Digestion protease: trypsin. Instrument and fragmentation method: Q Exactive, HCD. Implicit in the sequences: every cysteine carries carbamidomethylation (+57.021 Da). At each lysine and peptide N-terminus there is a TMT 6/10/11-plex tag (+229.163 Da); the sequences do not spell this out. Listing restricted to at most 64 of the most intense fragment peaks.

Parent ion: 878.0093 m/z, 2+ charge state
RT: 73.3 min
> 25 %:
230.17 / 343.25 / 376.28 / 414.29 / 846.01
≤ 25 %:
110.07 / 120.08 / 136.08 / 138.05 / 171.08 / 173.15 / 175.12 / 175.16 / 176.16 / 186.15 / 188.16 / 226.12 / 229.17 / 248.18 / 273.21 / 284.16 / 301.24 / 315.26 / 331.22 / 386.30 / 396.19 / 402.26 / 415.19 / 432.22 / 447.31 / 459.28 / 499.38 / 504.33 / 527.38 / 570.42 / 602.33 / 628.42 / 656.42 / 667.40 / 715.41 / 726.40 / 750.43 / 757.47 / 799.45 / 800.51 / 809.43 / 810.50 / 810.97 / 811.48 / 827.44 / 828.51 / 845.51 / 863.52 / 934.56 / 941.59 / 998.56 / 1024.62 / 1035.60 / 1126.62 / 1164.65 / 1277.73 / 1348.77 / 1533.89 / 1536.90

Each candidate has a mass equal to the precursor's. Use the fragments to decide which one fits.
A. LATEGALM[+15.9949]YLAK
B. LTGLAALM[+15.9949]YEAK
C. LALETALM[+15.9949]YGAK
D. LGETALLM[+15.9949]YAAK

LALETALM[+15.9949]YGAK, listed as C.

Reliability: near certain, 99%
Assignments:
230.17 → intact tag
343.25 → b1
846.01 → precursor-CH4SO 2+
414.29 → b2
376.28 → y1
656.42 → b4
315.26 → a1
504.33 → y3
527.38 → b3
750.43 → y5-CH4SO
667.40 → y4
757.47 → b5
828.51 → b6
941.59 → b7
863.52 → y6-CH4SO
1035.60 → y8-CH4SO
447.31 → y2
998.56 → y7
136.08 → imm Y
386.30 → a2
1024.62 → b8-CH4SO
499.38 → a3
1164.65 → y9-CH4SO
628.42 → a4
934.56 → y7-CH4SO
810.50 → b6-H2O
1348.77 → y11-CH4SO
1277.73 → y10-CH4SO